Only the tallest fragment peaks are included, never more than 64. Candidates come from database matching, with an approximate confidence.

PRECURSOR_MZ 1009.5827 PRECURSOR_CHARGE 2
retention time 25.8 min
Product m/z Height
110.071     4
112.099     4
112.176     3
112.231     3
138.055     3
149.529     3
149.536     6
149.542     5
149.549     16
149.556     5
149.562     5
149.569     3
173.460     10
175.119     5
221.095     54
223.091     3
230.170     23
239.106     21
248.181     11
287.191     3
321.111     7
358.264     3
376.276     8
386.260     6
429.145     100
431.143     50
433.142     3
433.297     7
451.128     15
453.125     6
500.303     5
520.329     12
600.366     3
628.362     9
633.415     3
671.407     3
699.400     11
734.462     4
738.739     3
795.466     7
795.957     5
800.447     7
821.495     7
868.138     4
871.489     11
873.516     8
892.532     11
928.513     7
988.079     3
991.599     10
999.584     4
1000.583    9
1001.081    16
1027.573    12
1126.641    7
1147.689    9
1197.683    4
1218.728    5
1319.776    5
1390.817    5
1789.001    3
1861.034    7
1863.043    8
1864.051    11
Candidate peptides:
#1 (tmt)-GVNQATAGVVASTISGK(tmt) (99%)
Modified residues: a TMT 6/10/11-plex tag on the N-terminus and a TMT 6/10/11-plex tag on K17
Theoretical neutral mass: 2017.1573 Da
Precursor mass error: -3.2 ppm
Intensity explained: 36%
Bond coverage: 16 of 16
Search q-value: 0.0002
Protein: Huntingtin-interacting protein 1 (HIP1, O00291)
Residues: 941-957
Observed mass: 2017.151 Da
Fragment matches: 230.170 tag ion, 287.191 b(1)+, 358.264 a(2)+, 376.276 y(1)+, 386.260 b(2)+, 433.297 y(2)+, 500.303 b(3)+, 520.329 y(3)+, 600.366 a(4)+, 628.362 b(4)+, 633.415 y(4)+, 671.407 a(5)+, 699.400 b(5)+, 734.462 y(5)+, 800.447 b(6)+, 821.495 y(6)+, 871.489 b(7)+, 892.532 y(7)+, 928.513 b(8)+, 991.599 y(8)+, 999.584 a(9)+, 1000.583 parent-H2O++, 1001.081 parent-NH3++, 1027.573 b(9)+, 1126.641 b(10)+, 1147.689 y(10)+, 1197.683 b(11)+, 1218.728 y(11)+, 1319.776 y(12)+, 1390.817 y(13)+

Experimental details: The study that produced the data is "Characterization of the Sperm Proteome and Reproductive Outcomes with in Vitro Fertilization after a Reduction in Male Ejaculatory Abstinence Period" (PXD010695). Organism of origin: Homo sapiens. Enzyme used for proteolysis: trypsin. The measurements used Orbitrap Fusion as the mass spectrometer and HCD for fragmentation.